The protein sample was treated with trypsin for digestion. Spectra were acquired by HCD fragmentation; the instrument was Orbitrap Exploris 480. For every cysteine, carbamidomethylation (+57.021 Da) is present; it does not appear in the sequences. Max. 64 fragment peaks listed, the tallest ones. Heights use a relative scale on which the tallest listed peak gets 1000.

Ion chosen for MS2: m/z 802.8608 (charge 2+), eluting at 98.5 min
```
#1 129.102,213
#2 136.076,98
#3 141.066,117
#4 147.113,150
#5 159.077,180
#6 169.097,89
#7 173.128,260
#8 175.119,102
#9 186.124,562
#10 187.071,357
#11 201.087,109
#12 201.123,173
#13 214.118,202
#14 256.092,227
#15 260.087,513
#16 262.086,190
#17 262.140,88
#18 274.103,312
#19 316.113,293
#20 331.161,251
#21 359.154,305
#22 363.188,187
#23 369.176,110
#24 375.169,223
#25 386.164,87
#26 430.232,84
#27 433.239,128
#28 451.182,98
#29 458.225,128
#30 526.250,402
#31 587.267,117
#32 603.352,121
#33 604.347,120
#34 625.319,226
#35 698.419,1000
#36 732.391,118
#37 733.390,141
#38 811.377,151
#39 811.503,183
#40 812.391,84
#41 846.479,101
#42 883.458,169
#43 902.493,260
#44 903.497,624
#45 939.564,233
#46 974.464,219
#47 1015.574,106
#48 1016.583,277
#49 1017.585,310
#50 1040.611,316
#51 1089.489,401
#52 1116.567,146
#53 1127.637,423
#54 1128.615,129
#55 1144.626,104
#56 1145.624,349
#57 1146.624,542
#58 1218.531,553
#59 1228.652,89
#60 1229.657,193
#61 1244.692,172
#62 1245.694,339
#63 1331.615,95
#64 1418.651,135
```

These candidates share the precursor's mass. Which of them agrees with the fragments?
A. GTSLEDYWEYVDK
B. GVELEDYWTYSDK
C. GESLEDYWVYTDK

Candidate C: GESLEDYWVYTDK. Matched b and y fragment ions: 3 for A, 2 for B and 12 for C.

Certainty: almost certain, 99%
Fragment ions:
y(9)	1218.53
y(4)	526.25
y(8)	1089.49
b(2)	187.07
b(3)	274.10
b(3)-H2O	256.09
y(5)	625.32
y(7)	974.46
y(1)-H2O	129.10
y(3)	363.19
a(2)	159.08
y(1)	147.11
y(11)	1418.65
b(4)-H2O	369.18
imm Y	136.08
y(10)	1331.62
y(2)	262.14
Further peaks fit a co-eluting peptide: SGDVVELGIEGLGTQK, 2+, precursor 801.42. Ions: b(3) 260.09, b(4) 359.15, y(4) 433.24, b(5) 458.23, b(6) 587.27, y(7) 732.39, y(9) 902.49, y(10) 1015.57, y(11) 1144.63